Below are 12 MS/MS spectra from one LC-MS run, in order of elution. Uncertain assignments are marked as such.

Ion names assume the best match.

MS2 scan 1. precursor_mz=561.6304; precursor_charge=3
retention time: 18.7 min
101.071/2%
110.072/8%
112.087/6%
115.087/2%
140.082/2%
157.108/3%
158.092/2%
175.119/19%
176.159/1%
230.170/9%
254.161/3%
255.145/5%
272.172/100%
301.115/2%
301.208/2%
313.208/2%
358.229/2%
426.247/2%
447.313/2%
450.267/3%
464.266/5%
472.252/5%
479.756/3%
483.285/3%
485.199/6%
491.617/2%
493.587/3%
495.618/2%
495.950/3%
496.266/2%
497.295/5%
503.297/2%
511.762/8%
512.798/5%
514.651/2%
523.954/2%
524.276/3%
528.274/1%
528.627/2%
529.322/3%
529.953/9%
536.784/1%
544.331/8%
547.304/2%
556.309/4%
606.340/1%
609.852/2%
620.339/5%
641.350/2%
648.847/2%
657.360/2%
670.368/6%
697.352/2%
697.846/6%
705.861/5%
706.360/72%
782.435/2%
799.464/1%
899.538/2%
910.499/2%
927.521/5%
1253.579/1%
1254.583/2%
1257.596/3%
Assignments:
101.071 imm. Q
112.087 imm. R-NH3
157.108 y1-H2O
158.092 y1-NH3
175.119 y1
230.170 tag ion
254.161 y2-H2O
255.145 y2-NH3
272.172 y2
301.115 int. QGD
464.266 b6^2+
485.199 int. PSQGD
547.304 b8-H2O^2+
556.309 b8^2+
620.339 b9^2+
648.847 b10^2+
697.352 b11-H2O^2+
697.846 b11-NH3^2+
706.360 b11^2+
782.435 b5-NH3
799.464 b5
910.499 b6-NH3
927.521 b6
Rank 1: (tmt)-TRPSQQPSQGDPR
Confidence in the match: very strong, 99%
Not ruled out: -
Modified residues: a TMT 6/10/11-plex tag on the N-terminus; Protein: Calcium/manganese antiporter SLC30A10 (Slc30a10, Q3UVU3); Observed mass: 1681.869 Da

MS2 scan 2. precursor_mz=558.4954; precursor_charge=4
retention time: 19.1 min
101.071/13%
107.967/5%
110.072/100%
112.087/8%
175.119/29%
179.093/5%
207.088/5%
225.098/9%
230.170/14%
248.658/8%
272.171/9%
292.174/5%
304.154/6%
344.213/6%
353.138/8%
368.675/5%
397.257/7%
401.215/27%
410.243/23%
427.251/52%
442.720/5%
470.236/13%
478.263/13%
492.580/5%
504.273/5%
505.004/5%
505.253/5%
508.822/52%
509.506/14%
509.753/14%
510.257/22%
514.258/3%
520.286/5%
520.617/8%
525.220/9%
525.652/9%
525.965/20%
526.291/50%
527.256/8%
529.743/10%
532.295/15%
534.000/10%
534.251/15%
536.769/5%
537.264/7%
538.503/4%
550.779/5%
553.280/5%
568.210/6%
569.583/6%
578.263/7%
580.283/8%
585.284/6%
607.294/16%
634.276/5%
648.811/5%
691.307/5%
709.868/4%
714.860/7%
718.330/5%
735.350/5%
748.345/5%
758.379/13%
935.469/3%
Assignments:
101.071 imm. Q
110.072 imm. H
112.087 imm. R-NH3
175.119 y1
207.088 int. HS-H2O
225.098 int. HS
230.170 tag ion
304.154 y5-H3PO4^2+
344.213 b1
353.138 y5^2+
401.215 y3
427.251 b2-H3PO4
470.236 y4-H3PO4
525.220 b2
534.000 precursor-H3PO4^4+
534.251 precursor-H3PO4^4+ isotope
536.769 y9-H3PO4^2+
550.779 b8-H3PO4^2+
568.210 y4
569.583 y14^3+
580.283 y10-H3PO4^2+
607.294 y5-H3PO4
634.276 b9-H2O^2+
648.811 y11-H3PO4^2+
691.307 b4-H2O
714.860 b11-H3PO4^2+
735.350 y6-H3PO4
935.469 y8-H3PO4
Rank 1: (tmt)-NT(ph)PSQHSHSIQHS(ph)PER
Confidence in the match: very strong, 98%
Not ruled out: -
Modified residues: a TMT 6/10/11-plex tag on the N-terminus, phosphorylation on T2 and phosphorylation on S13; Protein: Bcl-2-associated transcription factor 1 (Bclaf1, Q8K019); Observed mass: 2229.952 Da

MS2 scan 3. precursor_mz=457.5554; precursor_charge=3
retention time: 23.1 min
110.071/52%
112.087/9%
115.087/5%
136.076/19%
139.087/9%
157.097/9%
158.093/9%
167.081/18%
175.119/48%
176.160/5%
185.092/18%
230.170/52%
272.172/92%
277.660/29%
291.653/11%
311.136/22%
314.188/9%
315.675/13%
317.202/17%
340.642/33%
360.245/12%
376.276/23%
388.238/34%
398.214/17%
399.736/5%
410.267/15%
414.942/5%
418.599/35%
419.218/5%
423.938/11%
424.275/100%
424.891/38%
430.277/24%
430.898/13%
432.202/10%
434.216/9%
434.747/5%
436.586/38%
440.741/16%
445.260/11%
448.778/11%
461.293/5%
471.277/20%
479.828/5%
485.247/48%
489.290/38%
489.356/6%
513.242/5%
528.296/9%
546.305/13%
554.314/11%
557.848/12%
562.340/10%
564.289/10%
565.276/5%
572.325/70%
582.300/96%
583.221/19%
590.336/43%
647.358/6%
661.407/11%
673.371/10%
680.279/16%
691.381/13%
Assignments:
112.087 imm. R-NH3
157.097 int. PS-CO
158.093 y1-NH3
167.081 int. PS-H2O
175.119 y1
185.092 int. PS
230.170 tag ion
272.172 y2
291.653 y6-H3PO4^2+
317.202 b1
340.642 y6^2+
360.245 a2
388.238 b2
398.214 y4-H3PO4
424.891 precursor-H3PO4^3+
461.293 a3
471.277 b3-H2O
485.247 y5-H3PO4
489.290 b3
562.340 a4
572.325 b4-H2O
582.300 y6-H3PO4
583.221 y5
590.336 b4
673.371 b5-H2O
680.279 y6
691.381 b5
Rank 1: (tmt)-SATTTPSGS(ph)PR
Confidence in the match: very strong, 98%
Not ruled out: -
Modified residues: a TMT 6/10/11-plex tag on the N-terminus and phosphorylation on S9; Protein: AP2-associated protein kinase 1 (Aak1, Q3UHJ0); Observed mass: 1369.644 Da

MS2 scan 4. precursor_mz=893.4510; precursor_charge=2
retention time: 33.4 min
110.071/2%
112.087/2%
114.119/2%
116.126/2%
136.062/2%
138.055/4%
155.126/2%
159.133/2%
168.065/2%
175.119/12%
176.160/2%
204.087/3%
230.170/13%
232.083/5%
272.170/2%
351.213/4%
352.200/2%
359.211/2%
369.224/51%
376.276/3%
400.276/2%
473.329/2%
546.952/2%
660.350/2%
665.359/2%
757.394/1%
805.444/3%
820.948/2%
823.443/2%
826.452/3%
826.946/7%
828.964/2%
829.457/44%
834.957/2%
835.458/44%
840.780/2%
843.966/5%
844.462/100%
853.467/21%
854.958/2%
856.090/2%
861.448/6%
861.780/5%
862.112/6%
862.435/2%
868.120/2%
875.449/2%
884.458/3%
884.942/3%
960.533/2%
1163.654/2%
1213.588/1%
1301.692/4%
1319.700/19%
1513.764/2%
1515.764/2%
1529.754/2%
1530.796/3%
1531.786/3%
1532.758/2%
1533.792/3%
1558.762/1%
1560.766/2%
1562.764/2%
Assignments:
112.087 imm. R-NH3
175.119 y1
230.170 tag ion
272.170 y2
351.213 y3-H2O
352.200 y3-NH3
359.211 b1
369.224 y3
660.350 b8-H3PO4^2+
665.359 y10-H3PO4^2+
757.394 b10-H3PO4^2+
844.462 precursor-H3PO4^2+
884.458 precursor-H2O^2+
884.942 precursor-NH3^2+
1163.654 b6
1319.700 b8-H3PO4
Rank 1: (tmt)-EK(tmt)ENGFSS(ph)PPR
Confidence in the match: strong, 95%
Not ruled out: -
Modified residues: a TMT 6/10/11-plex tag on the N-terminus, a TMT 6/10/11-plex tag on K2 and phosphorylation on S8; Protein: DNA topoisomerase 1 (Top1, Q04750); Observed mass: 1784.887 Da

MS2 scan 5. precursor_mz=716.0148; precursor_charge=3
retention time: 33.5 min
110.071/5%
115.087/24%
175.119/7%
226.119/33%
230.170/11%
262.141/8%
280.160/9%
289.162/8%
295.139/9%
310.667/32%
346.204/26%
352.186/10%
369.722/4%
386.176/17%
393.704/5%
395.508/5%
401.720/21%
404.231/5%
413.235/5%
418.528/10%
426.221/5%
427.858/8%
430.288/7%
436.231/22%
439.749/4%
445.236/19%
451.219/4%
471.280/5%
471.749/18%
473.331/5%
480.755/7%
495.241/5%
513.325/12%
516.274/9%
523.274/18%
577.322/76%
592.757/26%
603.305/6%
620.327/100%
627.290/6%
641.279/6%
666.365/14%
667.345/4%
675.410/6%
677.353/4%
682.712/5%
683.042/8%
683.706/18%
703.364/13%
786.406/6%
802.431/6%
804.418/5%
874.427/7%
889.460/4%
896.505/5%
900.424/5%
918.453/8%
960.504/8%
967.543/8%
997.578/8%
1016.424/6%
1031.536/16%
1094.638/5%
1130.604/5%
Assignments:
110.071 imm. H
175.119 y1
226.119 int. PQ
230.170 tag ion
262.141 y4^2+
289.162 y2
310.667 y5^2+
352.186 y6-H3PO4^2+
426.221 y3
430.288 b2
513.325 b3-CH4SO
523.274 y4
577.322 b3
603.305 y5-NH3
620.327 y5
703.364 y6-H3PO4
802.431 b5
804.418 y7-H3PO4
889.460 b6
896.505 b7-CH4SO
918.453 y8-H3PO4
960.504 b7
967.543 b8-CH4SO
1016.424 y8
1031.536 b8
1130.604 b9
Rank 1: (tmt)-LSM(ox)PQSAAVNTT(ph)PPHNR
Confidence in the match: very strong, 99%
Not ruled out: -
Modified residues: a TMT 6/10/11-plex tag on the N-terminus, oxidation on M3 and phosphorylation on T12; Protein: Ral GTPase-activating protein subunit beta (Ralgapb, Q8BQZ4); Observed mass: 2145.023 Da

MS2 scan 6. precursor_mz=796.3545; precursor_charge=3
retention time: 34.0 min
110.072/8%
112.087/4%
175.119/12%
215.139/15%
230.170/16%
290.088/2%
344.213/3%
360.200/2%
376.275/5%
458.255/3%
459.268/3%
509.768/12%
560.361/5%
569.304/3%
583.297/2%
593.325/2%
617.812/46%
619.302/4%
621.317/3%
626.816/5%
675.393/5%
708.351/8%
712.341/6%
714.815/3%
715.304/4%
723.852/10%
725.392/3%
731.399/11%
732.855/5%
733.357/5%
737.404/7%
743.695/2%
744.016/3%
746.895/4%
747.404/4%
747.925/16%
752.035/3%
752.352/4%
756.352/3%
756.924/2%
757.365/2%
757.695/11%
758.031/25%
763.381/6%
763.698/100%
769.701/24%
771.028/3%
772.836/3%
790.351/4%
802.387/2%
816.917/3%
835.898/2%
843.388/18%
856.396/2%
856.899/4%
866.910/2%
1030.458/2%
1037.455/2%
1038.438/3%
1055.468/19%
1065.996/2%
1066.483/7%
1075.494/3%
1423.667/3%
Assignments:
110.072 imm. H
112.087 imm. R-NH3
175.119 y1
230.170 tag ion
344.213 b1
360.200 y3
458.255 b2
459.268 y4
509.768 b7^2+
583.297 b8^2+
593.325 a3
617.812 b9-H3PO4^2+
619.302 y5
621.317 b3
708.351 b4
723.852 b11-H3PO4^2+
756.352 y6
763.698 precursor-H3PO4^3+
772.836 b11^2+
790.351 precursor-H2O^3+
835.898 b13-H3PO4^2+
843.388 y7
1037.455 y9-H2O
1038.438 y9-NH3
1055.468 y9
Rank 1: (tmt)-NNYSPGRFS(ph)PDSHC(cam)VANR
Confidence in the match: very strong, 99%
Not ruled out: -
Modified residues: a TMT 6/10/11-plex tag on the N-terminus, phosphorylation on S9 and carbamidomethylation on C14; Protein: Partitioning defective 3 homolog (Pard3, Q99NH2); Observed mass: 2386.042 Da

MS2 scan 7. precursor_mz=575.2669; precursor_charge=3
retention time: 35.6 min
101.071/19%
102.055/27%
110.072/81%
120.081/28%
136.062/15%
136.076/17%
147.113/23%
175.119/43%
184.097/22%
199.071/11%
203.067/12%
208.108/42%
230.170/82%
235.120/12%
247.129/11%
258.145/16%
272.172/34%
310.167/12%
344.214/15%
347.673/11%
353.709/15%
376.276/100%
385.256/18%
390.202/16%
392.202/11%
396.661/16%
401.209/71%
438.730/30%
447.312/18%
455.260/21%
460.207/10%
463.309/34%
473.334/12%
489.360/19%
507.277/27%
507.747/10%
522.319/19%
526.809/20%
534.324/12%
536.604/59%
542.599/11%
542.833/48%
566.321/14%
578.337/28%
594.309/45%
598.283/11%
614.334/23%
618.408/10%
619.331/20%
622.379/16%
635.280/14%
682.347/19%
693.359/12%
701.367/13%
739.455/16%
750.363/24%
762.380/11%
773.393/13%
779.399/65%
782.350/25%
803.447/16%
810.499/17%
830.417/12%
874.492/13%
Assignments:
110.072 imm. H
136.076 imm. Y
175.119 y1
230.170 tag ion
272.172 y2
344.214 b1
385.256 y3
390.202 y6^2+
438.730 y7^2+
507.277 b2
522.319 y4
594.309 b3
682.347 y5
750.363 b5-H3PO4
762.380 y6-NH3
779.399 y6
Rank 1: (tmt)-NYSSS(ph)PPC(cam)HLPR
Confidence in the match: strong, 85%
Not ruled out: (tmt)-NYSS(ph)SPPC(cam)HLPR - very weak, 10%
These differ only in where the modification sits.
Modified residues: a TMT 6/10/11-plex tag on the N-terminus, phosphorylation on S5 and carbamidomethylation on C8; Protein: Transcriptional repressor NF-X1 (Nfx1, B1AY10); Observed mass: 1722.779 Da

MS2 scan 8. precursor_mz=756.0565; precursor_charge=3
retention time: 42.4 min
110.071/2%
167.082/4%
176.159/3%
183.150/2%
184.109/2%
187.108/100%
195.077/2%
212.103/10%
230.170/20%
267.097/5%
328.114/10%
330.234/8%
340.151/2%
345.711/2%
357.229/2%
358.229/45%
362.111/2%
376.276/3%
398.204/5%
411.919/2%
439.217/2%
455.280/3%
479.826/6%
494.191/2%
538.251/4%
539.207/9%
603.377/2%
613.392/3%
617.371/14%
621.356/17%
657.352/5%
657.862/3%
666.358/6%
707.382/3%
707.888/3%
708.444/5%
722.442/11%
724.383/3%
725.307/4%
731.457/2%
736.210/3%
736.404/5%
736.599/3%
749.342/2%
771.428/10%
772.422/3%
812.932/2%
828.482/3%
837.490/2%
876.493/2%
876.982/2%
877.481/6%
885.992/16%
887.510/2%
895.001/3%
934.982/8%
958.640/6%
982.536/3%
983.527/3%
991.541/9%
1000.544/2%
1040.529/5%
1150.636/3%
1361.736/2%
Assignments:
184.109 int. PN-CO
187.108 y2
212.103 int. PN
230.170 tag ion
328.114 int. PDD
330.234 a1
358.229 b1
362.111 int. PPS(ph)
398.204 y4
455.280 b2
538.251 int. PLPDD
539.207 int. PDDPN
613.392 int. PASK(tmt)
617.371 b8-H3PO4^2+
621.356 b4-H3PO4
657.352 b8-H2O^2+
666.358 b8^2+
722.442 b10-H3PO4^2+
725.307 y7
771.428 b10^2+
828.482 b12-H3PO4^2+
885.992 b13-H3PO4^2+
934.982 b13^2+
991.541 b15-H3PO4^2+
1040.529 b15^2+
1361.736 y11-H2O
Rank 1: (tmt)-QPPS(ph)PASK(tmt)PLPDDPNPA
Confidence in the match: strong, 85%
Not ruled out: (tmt)-QPPSPAS(ph)K(tmt)PLPDDPNPA - very weak, 10%
These differ only in where the modification sits.
Modified residues: a TMT 6/10/11-plex tag on the N-terminus, phosphorylation on S4 and a TMT 6/10/11-plex tag on K8; Protein: NF-kappa-B inhibitor beta (Nfkbib, Q60778); Observed mass: 2265.148 Da

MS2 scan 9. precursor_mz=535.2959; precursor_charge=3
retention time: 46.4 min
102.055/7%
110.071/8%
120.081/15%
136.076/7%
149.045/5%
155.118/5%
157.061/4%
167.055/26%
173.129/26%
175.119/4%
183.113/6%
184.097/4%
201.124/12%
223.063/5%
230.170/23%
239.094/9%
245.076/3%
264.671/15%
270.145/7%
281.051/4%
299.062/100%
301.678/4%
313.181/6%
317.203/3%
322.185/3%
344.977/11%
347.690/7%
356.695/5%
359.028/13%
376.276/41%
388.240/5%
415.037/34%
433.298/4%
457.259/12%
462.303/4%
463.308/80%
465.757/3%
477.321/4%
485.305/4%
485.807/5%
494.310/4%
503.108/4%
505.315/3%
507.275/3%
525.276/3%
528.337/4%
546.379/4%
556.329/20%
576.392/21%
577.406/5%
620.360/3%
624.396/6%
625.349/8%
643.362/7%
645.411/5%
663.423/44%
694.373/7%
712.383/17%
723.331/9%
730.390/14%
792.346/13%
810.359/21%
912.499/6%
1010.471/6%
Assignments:
230.170 tag ion
317.203 b1
376.276 y1
388.240 b2
457.259 b3-H3PO4
463.308 y2
556.329 b4-H3PO4
576.392 y3
643.362 b5-H3PO4
645.411 y4-H2O
663.423 y4
723.331 b5-H2O
730.390 b6-H3PO4
810.359 b6-H2O
1010.471 b8-H2O
Rank 1: (tmt)-SAS(ph)VSSISLSK(tmt)
Confidence in the match: very strong, 98%
Not ruled out: -
Modified residues: a TMT 6/10/11-plex tag on the N-terminus, phosphorylation on S3 and a TMT 6/10/11-plex tag on K11; Observed mass: 1602.866 Da

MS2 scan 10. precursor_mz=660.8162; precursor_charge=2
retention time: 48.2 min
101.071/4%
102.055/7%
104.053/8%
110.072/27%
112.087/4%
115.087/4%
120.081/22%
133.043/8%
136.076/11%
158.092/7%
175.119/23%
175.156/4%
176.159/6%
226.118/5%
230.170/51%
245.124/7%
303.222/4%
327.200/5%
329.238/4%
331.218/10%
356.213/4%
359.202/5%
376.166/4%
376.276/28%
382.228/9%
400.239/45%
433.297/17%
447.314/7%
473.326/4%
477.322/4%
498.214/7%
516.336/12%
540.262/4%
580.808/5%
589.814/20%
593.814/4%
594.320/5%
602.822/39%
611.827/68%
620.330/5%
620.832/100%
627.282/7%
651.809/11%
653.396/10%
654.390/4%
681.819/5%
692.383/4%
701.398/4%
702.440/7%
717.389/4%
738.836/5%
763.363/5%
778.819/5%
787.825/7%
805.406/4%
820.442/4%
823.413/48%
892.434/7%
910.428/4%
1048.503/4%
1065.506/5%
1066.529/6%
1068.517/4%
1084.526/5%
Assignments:
104.053 imm. M
112.087 imm. R-NH3
120.081 imm. F
158.092 y1-NH3
175.119 y1
230.170 tag ion
245.124 y2-NH3
303.222 a1
331.218 b1
376.166 y3-NH3
400.239 b2-H3PO4
498.214 b2
540.262 y4
611.827 precursor-H3PO4^2+
627.282 y5
651.809 precursor-H2O^2+
763.363 b5-H2O
805.406 y7-H2O
823.413 y7
892.434 y8-H3PO4
910.428 b6-H2O
Rank 1: (tmt)-TS(ph)PVSFMSR
Confidence in the match: very strong, 99%
Not ruled out: -
Modified residues: a TMT 6/10/11-plex tag on the N-terminus and phosphorylation on S2; Protein: Spectrin beta chain, erythrocytic (Sptb, P15508); Observed mass: 1319.618 Da

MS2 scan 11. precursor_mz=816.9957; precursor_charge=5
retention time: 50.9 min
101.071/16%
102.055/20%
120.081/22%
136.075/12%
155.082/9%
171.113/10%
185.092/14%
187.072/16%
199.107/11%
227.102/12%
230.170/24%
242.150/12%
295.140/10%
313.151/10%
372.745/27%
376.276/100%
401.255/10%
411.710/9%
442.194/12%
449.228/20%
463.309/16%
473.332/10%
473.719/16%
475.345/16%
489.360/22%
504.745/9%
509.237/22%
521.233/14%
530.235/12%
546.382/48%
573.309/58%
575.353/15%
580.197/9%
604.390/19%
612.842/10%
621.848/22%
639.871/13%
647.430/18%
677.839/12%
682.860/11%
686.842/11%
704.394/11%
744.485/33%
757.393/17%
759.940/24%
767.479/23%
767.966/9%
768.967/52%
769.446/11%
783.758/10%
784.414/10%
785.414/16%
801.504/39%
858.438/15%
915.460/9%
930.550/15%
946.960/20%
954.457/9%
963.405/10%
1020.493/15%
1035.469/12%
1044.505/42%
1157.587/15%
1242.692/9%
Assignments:
101.071 imm. Q
102.055 imm. E
155.082 int. GP
171.113 int. GL
185.092 int. PS
187.072 int. GE
199.107 int. PT
227.102 int. PE
230.170 tag ion
242.150 int. LQ
295.140 int. PSQ-H2O
313.151 int. PSQ
372.745 y5^2+
376.276 y1
401.255 y6^2+
442.194 int. PSQE
489.360 y2
546.382 y3
573.309 b3
612.842 y10-H2O^2+
621.848 y10^2+
647.430 y4
744.485 y5
757.393 b5
801.504 y6
858.438 b6
915.460 b7
930.550 y7
1044.505 b8
1157.587 b9
1242.692 y10
Rank 1: (tmt)-EVDPSTGELQS(ph)LQM(ox)PESEGPSSLDPSQEGPTGLK(tmt)
Confidence in the match: very weak, 30%
Not ruled out: (tmt)-EVDPSTGELQSLQM(ox)PES(ph)EGPSSLDPSQEGPTGLK(tmt) - very weak, 20%; (tmt)-EVDPSTGELQSLQM(ox)PESEGPS(ph)SLDPSQEGPTGLK(tmt) - very weak, 20%; (tmt)-EVDPSTGELQSLQM(ox)PESEGPSS(ph)LDPSQEGPTGLK(tmt) - very weak, 20%
These differ only in where the modification sits.
Protein: Sequestosome-1 (Sqstm1, Q64337); Observed mass: 4079.942 Da

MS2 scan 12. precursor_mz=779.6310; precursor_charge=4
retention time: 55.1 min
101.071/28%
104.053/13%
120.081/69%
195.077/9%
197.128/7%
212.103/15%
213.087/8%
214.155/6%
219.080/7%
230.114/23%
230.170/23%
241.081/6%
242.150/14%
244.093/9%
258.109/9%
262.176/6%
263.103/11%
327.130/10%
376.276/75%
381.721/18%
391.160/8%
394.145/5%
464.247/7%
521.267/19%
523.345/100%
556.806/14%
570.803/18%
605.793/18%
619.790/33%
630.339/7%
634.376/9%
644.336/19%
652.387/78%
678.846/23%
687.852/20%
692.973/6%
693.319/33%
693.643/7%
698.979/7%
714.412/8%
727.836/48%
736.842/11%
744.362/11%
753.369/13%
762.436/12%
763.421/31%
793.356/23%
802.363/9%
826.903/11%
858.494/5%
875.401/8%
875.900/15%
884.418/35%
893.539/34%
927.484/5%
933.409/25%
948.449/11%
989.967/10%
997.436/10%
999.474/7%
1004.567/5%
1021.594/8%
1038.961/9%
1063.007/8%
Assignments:
101.071 imm. Q
104.053 imm. M
120.081 imm. F
212.103 int. QT-H2O
214.155 int. QI-CO
219.080 int. SM
230.114 int. QT
230.170 tag ion
242.150 int. QI
244.093 int. DQ
258.109 int. QE
262.176 y2^2+
263.103 int. FD
376.276 y1
381.721 y4-H2O^2+
391.160 int. FDQ
394.145 int. MFD
464.247 b8-H3PO4^2+
521.267 b9-H3PO4^2+
523.345 y2
570.803 b10-H3PO4^2+
619.790 b10^2+
634.376 y3-H2O
644.336 b11-H3PO4^2+
652.387 y3
687.852 b12-H3PO4^2+
693.319 b11^2+
714.412 b5
727.836 b12-H2O^2+
736.842 b12^2+
753.369 b13-H3PO4^2+
762.436 y4-H2O
763.421 y4-NH3
793.356 b13-H2O^2+
802.363 b13^2+
826.903 b14-H3PO4^2+
875.900 b14^2+
884.418 b15-H3PO4^2+
893.539 y5
927.484 b8-H3PO4
933.409 b15^2+
948.449 b16-H3PO4^2+
997.436 b16^2+
1004.567 y6-NH3
1021.594 y6
1038.961 b17-H2O^2+
1063.007 b18-H3PO4^2+
Rank 1: (tmt)-RAGAEGSS(ph)NVFSMFDQTQIQEFK(tmt)
Confidence in the match: weak, 50%
Not ruled out: (tmt)-RAGAEGS(ph)SNVFSMFDQTQIQEFK(tmt) - weak, 45%
These differ only in where the modification sits.
Protein: Myosin regulatory light chain 11 (Myl11, P97457); Observed mass: 3114.495 Da

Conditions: Species: Mus musculus. Sample conditions: material: liver; extract: phosphopeptides (IMAC enrichment). Digestion of the proteins employed trypsin. Peptides were fragmented with HCD and the spectra were recorded on Q Exactive Plus.